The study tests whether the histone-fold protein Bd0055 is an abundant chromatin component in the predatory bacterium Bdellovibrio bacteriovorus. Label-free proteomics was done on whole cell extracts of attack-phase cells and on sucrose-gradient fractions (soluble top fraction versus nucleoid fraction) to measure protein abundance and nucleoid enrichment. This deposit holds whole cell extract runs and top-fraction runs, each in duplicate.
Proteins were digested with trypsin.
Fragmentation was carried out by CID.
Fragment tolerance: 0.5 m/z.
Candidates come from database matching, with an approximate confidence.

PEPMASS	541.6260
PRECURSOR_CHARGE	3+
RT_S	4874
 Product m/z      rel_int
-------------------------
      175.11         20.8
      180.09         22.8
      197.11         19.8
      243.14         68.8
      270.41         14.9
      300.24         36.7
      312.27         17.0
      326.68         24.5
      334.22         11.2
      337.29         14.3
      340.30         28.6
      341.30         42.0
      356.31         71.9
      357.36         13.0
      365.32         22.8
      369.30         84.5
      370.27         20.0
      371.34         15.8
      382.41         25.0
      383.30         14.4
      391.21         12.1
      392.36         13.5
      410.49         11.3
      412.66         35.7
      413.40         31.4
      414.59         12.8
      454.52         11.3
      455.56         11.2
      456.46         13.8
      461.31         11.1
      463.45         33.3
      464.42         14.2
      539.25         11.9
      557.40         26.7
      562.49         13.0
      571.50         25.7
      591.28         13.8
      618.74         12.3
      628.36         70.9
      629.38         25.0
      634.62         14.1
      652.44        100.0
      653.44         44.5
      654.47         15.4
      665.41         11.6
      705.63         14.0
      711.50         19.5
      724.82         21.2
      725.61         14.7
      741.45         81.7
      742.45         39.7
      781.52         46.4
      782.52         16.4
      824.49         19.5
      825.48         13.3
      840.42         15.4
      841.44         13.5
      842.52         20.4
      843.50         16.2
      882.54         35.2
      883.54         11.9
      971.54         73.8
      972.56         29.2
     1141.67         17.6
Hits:
* ARAEEALTELGLGHR (confidence 0.99)
Elemental formula: C68H115N23O23
Theoretical neutral mass: 1621.8536 Da
Explained intensity: 59%
Bonds covered: 9 of 14
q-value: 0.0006
Source protein: ABC-type transporter, ATP-binding protein (Bd0341, Q6MQW2)
Residues: 119-133
Taxon: Bdellovibrio bacteriovorus
Labelled peaks: {"y1": 175.11, "y5^2+ or b5-H2O^2+": 270.41, "y2": 312.27, "y10^3+": 356.31, "y3": 369.30, "y3 13C": 370.27, "y7-H2O^2+": 382.41, "y7^2+": 391.21, "y5 or b5-H2O": 539.25, "b5": 557.40, "b11-H2O^2+": 562.49, "b11^2+": 571.50, "b6": 628.36, "b6 13C": 629.38, "y6": 652.44, "y6 13C": 653.44, "b14^2+": 724.82, "b7": 741.45, "b7 13C": 742.45, "y7": 781.52, "y7 13C": 782.52, "b8-H2O": 824.49, "b8-H2O 13C": 825.48, "b8": 842.52, "y8": 882.54, "y8 13C": 883.54, "b9": 971.54, "b9 13C": 972.56, "b11": 1141.67}